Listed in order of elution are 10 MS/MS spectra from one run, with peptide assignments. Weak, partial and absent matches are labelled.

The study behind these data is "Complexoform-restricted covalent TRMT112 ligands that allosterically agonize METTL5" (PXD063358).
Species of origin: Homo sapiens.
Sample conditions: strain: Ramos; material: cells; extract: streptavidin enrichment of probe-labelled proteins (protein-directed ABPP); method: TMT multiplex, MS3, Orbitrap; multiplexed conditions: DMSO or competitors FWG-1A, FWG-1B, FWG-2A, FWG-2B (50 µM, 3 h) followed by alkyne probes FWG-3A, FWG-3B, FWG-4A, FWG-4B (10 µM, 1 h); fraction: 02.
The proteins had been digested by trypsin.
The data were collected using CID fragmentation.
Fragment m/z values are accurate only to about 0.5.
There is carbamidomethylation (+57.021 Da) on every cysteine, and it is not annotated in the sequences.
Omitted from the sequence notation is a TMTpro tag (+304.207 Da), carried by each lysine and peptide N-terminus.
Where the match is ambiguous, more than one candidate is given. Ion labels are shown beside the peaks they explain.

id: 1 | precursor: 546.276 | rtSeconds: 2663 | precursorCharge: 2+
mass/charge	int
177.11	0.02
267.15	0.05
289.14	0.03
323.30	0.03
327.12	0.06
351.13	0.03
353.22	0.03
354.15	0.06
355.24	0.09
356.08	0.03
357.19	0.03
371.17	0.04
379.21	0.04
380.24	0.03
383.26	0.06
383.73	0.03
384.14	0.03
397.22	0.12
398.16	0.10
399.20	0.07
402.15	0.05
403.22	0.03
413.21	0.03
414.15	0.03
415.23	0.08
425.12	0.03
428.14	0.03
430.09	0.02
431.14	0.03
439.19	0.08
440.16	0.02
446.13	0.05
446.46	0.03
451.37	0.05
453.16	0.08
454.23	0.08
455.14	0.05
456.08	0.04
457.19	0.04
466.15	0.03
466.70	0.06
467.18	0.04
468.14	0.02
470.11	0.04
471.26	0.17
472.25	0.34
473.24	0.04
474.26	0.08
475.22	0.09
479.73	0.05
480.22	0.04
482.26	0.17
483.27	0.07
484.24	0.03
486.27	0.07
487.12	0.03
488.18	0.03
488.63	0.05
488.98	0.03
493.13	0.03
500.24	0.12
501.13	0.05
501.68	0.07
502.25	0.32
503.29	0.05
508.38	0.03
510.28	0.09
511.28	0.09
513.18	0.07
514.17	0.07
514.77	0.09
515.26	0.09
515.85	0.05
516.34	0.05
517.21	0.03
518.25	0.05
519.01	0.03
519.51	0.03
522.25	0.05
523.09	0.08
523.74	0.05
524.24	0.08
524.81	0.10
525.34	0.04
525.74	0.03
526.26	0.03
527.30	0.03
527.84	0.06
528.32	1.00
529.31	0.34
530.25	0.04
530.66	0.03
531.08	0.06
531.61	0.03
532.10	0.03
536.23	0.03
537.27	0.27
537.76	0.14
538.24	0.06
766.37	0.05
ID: none found

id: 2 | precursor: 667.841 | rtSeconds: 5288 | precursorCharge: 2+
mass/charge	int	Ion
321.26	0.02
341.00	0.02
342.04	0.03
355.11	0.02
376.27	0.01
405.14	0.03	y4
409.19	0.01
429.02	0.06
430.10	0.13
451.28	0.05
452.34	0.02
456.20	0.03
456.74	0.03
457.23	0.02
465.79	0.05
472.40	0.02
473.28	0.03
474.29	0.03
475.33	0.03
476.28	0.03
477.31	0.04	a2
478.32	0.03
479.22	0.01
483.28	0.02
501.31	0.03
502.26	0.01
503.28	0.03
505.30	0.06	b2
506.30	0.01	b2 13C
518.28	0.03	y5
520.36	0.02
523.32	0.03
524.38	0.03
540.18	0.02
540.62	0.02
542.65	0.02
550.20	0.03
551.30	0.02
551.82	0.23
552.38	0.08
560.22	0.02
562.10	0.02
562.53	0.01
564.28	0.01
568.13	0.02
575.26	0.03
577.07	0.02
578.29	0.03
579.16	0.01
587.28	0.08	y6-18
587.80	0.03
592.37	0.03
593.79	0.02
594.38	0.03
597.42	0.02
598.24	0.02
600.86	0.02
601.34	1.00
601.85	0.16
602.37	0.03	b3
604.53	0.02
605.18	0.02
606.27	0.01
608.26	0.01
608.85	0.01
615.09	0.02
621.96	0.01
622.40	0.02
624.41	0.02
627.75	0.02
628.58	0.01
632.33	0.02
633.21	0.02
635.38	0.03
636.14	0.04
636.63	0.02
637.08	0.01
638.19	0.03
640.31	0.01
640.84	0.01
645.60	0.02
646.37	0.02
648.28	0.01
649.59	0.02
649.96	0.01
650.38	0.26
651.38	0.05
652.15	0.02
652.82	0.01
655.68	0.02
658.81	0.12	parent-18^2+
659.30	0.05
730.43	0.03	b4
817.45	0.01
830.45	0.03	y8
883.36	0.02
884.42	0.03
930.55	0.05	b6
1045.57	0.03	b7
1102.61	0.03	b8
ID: AEPQSLDGVD
Assignment confidence: 0.90
Formula: C50[13C]7H92N12[15N]2O22 | Backbone bonds with an ion: 7 of 9 | Source protein: Glutamine-dependent NAD(+) synthetase (NADSYN1, Q6IA69)

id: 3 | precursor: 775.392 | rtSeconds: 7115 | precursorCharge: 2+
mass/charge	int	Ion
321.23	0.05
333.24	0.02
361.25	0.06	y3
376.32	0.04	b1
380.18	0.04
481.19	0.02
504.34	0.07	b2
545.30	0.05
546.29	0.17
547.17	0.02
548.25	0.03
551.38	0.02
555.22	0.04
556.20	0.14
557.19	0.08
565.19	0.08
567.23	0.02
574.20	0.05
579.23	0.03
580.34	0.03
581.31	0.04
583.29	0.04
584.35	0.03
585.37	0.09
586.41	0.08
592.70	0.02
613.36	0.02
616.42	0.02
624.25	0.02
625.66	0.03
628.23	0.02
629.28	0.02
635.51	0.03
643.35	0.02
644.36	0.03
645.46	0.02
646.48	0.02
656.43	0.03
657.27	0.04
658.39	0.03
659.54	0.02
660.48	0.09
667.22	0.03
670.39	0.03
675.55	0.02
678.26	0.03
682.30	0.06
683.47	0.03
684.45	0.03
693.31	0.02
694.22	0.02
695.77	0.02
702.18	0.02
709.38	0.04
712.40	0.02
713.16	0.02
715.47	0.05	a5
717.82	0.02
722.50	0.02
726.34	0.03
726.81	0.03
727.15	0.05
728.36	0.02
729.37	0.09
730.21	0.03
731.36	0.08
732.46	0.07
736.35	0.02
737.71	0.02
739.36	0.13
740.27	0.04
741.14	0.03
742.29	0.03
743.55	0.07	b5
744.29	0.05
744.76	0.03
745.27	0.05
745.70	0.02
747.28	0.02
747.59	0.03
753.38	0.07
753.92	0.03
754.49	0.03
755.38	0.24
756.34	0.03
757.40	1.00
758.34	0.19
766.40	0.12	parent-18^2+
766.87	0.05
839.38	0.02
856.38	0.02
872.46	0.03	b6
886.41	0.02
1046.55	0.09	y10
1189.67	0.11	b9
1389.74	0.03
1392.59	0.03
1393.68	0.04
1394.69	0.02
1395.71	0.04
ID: AQPAAETTDGER
Assignment confidence: 0.90
Formula: C57[13C]7H105N17[15N]2O25 | Backbone bonds with an ion: 5 of 11 | Source protein: Unconventional myosin-IXb (MYO9B, Q13459)

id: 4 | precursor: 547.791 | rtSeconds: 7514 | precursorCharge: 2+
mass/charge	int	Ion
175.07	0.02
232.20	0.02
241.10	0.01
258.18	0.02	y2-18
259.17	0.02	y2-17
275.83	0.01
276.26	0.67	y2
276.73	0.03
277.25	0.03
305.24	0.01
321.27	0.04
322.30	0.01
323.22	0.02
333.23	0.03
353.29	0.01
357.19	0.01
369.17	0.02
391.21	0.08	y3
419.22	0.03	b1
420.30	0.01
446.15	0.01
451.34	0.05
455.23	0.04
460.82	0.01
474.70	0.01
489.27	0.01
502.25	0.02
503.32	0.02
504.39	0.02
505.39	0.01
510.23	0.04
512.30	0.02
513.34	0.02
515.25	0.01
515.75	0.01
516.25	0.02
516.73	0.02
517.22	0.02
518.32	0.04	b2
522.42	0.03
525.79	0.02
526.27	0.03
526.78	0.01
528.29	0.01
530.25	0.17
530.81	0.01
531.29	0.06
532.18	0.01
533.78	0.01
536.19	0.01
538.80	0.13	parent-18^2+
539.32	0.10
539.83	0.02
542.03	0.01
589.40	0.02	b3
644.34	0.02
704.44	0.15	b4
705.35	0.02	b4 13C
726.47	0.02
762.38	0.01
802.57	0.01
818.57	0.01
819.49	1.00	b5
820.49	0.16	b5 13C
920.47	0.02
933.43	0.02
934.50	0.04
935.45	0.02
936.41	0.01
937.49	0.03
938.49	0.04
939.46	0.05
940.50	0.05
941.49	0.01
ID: NVADDTR
Assignment confidence: 0.80

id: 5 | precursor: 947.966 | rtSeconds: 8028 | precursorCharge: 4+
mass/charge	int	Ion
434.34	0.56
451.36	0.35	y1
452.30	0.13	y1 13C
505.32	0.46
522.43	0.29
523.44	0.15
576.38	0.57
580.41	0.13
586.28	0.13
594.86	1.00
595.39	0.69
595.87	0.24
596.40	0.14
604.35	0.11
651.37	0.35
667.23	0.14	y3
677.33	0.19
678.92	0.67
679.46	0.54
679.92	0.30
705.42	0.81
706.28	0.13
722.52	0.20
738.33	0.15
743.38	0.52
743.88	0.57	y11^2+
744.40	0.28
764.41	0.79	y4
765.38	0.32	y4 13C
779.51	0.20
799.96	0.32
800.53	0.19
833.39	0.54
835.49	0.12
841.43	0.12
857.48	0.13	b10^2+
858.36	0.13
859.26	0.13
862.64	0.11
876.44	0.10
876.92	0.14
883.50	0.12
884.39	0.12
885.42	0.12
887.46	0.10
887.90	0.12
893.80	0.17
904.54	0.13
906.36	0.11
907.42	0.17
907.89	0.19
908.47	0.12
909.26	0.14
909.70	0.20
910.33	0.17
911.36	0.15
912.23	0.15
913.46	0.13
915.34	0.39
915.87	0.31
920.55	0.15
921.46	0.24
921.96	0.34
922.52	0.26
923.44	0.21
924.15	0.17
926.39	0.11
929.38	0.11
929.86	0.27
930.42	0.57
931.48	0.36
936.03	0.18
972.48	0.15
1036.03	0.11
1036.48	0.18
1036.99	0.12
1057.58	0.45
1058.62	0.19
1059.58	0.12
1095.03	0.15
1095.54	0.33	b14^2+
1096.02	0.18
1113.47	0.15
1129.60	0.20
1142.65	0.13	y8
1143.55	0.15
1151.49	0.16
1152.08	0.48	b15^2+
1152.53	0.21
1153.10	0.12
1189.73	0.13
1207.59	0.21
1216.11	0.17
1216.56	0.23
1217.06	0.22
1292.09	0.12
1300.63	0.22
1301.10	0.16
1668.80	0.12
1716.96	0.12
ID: QEKESSM(ox)GDPM(ox)EEALALCSGSFPTDK
Assignment confidence: 0.90
Formula: C141[13C]21H261N33[15N]6O57S3 | Backbone bonds with an ion: 7 of 25 | Source protein: Claspin (CLSPN, Q9HAW4)

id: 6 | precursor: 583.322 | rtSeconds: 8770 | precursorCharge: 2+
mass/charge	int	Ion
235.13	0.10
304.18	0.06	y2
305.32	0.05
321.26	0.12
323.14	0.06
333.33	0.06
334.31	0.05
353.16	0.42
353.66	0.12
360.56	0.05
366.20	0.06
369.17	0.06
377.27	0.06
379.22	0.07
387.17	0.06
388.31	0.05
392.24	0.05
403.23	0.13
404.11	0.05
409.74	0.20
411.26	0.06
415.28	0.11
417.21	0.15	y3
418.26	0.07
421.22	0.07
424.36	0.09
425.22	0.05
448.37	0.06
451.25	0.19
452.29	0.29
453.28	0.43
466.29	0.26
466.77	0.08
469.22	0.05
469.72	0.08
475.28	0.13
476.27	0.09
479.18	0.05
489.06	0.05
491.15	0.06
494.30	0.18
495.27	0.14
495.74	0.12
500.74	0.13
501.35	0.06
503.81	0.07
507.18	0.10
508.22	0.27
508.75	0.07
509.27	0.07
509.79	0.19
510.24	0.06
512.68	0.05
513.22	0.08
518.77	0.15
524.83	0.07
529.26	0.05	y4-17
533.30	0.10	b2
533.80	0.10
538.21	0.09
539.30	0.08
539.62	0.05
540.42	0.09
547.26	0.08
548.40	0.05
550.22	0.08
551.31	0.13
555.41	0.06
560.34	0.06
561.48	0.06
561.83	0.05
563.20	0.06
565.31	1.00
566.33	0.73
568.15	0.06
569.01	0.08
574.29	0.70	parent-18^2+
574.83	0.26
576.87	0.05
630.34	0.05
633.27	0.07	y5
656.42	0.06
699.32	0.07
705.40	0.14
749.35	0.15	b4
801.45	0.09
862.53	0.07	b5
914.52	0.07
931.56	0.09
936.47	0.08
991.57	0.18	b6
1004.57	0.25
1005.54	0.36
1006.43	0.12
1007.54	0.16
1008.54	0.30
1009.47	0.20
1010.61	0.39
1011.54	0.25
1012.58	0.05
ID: VESELER
Assignment confidence: 0.15
Other possibilities: DLSELER (prob. 0.15)

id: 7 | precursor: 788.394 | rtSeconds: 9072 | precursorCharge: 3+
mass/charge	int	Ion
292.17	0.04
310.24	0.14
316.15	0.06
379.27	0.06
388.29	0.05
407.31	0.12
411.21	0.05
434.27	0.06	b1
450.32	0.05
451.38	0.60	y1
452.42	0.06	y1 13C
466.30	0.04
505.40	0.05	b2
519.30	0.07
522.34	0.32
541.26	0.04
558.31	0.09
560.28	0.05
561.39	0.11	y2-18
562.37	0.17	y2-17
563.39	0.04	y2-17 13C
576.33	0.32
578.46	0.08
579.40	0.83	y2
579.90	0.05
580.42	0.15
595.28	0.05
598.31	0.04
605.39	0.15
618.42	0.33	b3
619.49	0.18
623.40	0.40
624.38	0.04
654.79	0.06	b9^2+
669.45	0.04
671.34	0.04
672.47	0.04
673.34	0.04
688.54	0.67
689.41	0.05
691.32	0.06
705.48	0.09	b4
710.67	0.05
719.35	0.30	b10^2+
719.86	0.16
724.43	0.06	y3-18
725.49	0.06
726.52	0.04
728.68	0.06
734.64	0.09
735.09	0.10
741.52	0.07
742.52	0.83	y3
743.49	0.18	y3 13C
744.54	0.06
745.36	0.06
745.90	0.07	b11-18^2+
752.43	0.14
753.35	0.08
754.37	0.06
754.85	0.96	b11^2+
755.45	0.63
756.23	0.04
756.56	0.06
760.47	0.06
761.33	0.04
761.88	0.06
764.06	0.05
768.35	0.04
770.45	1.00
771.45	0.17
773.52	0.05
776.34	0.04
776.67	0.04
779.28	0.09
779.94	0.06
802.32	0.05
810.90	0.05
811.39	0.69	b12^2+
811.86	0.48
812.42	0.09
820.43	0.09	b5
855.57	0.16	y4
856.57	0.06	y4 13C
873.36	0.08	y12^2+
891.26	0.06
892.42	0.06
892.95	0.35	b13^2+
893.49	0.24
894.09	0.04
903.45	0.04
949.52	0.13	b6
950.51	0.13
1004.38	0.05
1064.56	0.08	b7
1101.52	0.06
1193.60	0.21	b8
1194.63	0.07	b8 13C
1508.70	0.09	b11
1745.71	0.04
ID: EAISDEDEDEALYQK
Assignment confidence: 0.99
Formula: C89[13C]14H161N19[15N]4O39 | Backbone bonds with an ion: 14 of 14 | Source protein: Transport and Golgi organization protein 6 homolog (TANGO6, Q9C0B7)

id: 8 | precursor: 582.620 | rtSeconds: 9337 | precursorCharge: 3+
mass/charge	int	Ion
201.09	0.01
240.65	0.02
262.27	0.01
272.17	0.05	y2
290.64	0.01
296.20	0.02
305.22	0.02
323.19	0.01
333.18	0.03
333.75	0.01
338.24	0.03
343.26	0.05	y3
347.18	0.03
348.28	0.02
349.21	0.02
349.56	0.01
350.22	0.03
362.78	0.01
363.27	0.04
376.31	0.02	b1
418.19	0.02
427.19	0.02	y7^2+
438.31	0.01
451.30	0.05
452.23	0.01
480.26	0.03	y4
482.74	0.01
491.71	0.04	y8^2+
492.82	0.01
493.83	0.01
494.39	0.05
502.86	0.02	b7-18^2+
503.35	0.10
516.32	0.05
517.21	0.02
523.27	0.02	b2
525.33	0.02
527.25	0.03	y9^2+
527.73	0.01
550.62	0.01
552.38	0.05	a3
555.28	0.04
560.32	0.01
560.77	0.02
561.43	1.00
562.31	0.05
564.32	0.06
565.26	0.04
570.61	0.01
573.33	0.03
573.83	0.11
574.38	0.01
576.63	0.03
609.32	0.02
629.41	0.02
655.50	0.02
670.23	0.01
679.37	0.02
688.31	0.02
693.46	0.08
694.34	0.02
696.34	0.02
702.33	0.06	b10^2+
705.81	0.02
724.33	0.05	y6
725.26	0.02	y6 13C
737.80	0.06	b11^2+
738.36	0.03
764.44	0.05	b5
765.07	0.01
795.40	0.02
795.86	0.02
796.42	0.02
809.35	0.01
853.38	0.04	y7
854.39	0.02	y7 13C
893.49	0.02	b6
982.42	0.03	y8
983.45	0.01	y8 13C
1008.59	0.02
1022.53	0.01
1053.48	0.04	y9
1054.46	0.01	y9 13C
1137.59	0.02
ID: AM(ox)GLAEEDEHAPR
Assignment confidence: 0.99
Formula: C66[13C]7H117N19[15N]2O26S | Backbone bonds with an ion: 9 of 12 | Source protein: DNA-binding protein RFX5 (RFX5, P48382)

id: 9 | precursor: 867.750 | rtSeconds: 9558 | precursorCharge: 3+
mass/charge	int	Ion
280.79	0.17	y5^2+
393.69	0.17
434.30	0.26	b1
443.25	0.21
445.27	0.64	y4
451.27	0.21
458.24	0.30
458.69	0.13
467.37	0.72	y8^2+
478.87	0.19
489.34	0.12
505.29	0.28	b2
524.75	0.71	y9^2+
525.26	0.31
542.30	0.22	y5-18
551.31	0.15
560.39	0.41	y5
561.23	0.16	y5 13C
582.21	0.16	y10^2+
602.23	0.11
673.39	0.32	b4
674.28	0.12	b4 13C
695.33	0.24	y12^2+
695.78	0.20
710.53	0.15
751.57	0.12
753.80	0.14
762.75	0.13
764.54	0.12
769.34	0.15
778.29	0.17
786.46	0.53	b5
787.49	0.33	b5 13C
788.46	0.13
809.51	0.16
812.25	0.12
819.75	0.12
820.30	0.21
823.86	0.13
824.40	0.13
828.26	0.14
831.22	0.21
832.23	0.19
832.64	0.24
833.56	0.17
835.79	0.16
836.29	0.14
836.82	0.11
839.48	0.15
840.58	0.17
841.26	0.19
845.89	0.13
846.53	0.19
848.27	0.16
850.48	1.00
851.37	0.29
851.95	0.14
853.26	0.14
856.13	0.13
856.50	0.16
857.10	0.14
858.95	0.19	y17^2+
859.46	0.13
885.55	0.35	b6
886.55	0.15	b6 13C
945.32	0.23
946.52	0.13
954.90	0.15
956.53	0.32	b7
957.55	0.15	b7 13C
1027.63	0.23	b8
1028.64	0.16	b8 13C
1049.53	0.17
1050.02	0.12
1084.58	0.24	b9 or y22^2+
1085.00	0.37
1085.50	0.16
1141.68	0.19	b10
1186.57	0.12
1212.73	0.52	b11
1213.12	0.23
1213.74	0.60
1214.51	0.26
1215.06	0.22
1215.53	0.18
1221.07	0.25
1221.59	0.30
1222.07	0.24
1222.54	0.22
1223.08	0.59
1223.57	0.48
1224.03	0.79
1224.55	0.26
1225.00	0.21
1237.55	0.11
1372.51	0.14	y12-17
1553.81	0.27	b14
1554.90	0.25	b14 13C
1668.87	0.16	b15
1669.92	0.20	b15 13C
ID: EAPALVAAGGAPEDDEEDDGRGR
Assignment confidence: 0.99
Formula: C100[13C]7H170N30[15N]2O43 | Backbone bonds with an ion: 14 of 22 | Source protein: Protein DENND6A (DENND6A, Q8IWF6)

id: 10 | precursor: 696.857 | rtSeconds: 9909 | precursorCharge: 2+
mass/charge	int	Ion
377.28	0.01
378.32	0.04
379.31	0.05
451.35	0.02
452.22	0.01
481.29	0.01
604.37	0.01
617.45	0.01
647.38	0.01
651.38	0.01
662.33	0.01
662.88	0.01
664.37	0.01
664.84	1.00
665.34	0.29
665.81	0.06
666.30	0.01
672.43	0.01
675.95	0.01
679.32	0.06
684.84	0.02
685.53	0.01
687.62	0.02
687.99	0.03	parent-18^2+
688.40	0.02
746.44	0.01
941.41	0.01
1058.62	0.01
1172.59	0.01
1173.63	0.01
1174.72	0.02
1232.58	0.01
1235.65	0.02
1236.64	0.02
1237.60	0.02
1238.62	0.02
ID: M(ox)FFIQACR
Assignment confidence: 0.90
Formula: C56[13C]7H98N14[15N]2O15S2 | Backbone bonds with an ion: 0 of 7 | Source protein: Caspase-2 (CASP2, P42575)